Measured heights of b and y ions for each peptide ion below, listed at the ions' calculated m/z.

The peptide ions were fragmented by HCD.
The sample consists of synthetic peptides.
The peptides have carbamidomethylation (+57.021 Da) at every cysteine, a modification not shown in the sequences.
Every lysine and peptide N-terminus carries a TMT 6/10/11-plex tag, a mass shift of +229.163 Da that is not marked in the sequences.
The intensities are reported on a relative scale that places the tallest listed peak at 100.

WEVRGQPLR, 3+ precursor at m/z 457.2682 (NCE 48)
175.119	100 [y1+]
193.132	2 [y3++]
288.203	10 [y2+]
385.256	23 [y3+]
400.734	12 [b4++]
413.256	21 [y7++]
416.250	42 [b1+]
429.245	5 [b5++]
493.274	4 [b6++]
513.314	2 [y4+]
545.292	58 [b2+]
570.336	20 [y5+]
644.361	11 [b3+]
857.483	2 [b5+]

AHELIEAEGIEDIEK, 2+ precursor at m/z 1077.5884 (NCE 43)
301.207	72 [b1+]
376.276	44 [y1+]
438.266	58 [b2+]
497.282	2 [b7++]
505.318	20 [y2+]
567.309	100 [b3+]
618.402	22 [y3+]
680.393	50 [b4+]
733.429	8 [y4+]
793.477	16 [b5+]
862.472	5 [y5+]
922.520	13 [b6+]
975.556	2 [y6+]
993.557	5 [b7+]
1032.578	4 [y7+]
1122.599	2 [b8+]
1179.621	2 [b9+]

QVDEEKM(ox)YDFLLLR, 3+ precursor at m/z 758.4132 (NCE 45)
120.081	26 [imm. F]
175.119	99 [y1+]
288.203	12 [y2+]
358.229	77 [b1+]
401.287	10 [y3+]
457.297	23 [b2+]
514.371	8 [y4+]
572.324	69 [b3+]
594.337	22 [b6++]
661.440	100 [y5+]
667.855	3 [b7++]
701.367	27 [b4+]
776.466	10 [y6+]
806.900	8 [b9++]
830.409	28 [b5+]
939.530	12 [y7+]
958.505	3 [y13++]
1086.565	1 [y8+]

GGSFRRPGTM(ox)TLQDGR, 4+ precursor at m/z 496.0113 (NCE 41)
175.119	18 [y1+]
232.140	100 [y2+]
238.117	2 [y4++]
287.192	1 [b1+]
297.510	3 [b6+++]
344.213	4 [b2+]
347.167	29 [y3+]
348.868	1 [b8+++]
367.711	6 [b5++]
382.551	4 [b9+++]
431.245	10 [b3+]
445.762	3 [b6++]
465.245	2 [b11+++]
475.226	28 [y4+]
494.288	1 [b7++]
522.799	2 [b8++]
573.323	6 [b9++]
578.314	4 [b4+]
588.310	22 [y5+]
689.358	9 [y6+]
734.415	2 [b5+]

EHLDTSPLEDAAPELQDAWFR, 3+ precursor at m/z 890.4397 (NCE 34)
175.119	7 [y1+]
322.187	6 [y2+]
359.213	4 [b1+]
362.695	5 [b4++]
413.219	5 [b5++]
456.735	18 [b6++]
468.240	5 [y7++]
496.272	22 [b2+]
505.261	13 [b7++]
508.267	4 [y3+]
561.803	19 [b8++]
579.304	23 [y4+]
581.288	21 [y9++]
609.356	11 [b3+]
616.807	2 [y10++]
626.325	19 [b9++]
683.838	83 [b10++]
694.331	9 [y5+]
719.357	27 [b11++]
724.383	19 [b4+]
754.875	4 [b12++]
822.389	10 [y6+]
825.430	13 [b5+]
912.462	40 [b6+]
935.473	21 [y7+]
1064.516	10 [y8+]
1122.599	4 [b8+]
1161.569	100 [y9+]
1232.606	16 [y10+]
1303.643	8 [y11+]
1366.669	4 [b10+]
1418.670	6 [y12+]
1437.706	3 [b11+]
1508.743	9 [b12+]
1547.713	4 [y13+]

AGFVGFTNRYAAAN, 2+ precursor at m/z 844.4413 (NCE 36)
133.061	16 [y1+]
204.098	9 [y2+]
301.207	64 [b1+]
358.229	58 [b2+]
505.297	100 [b3+]
509.235	2 [y5+]
590.327	49 [b9++]
604.366	69 [b4+]
661.387	54 [b5+]
665.337	7 [y6+]
671.859	16 [b10++]
707.377	27 [b11++]
742.896	41 [b12++]
778.415	32 [b13++]
779.379	8 [y7+]
808.456	51 [b6+]
880.427	9 [y8+]
909.503	23 [b7+]
1023.546	14 [b8+]
1027.496	6 [y9+]
1084.517	27 [y10+]
1183.585	12 [y11+]
1330.654	5 [y12+]
1387.675	11 [y13+]

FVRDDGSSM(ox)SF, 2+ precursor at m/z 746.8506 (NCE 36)
166.086	31 [y1+]
253.118	25 [y2+]
377.239	11 [b1+]
431.735	100 [b5++]
460.245	6 [b6++]
476.307	15 [b2+]
503.761	10 [b7++]
547.277	35 [b8++]
620.795	10 [b9++]
632.408	2 [b3+]
862.462	16 [b5+]
919.484	4 [b6+]
1006.516	6 [b7+]
1093.548	15 [b8+]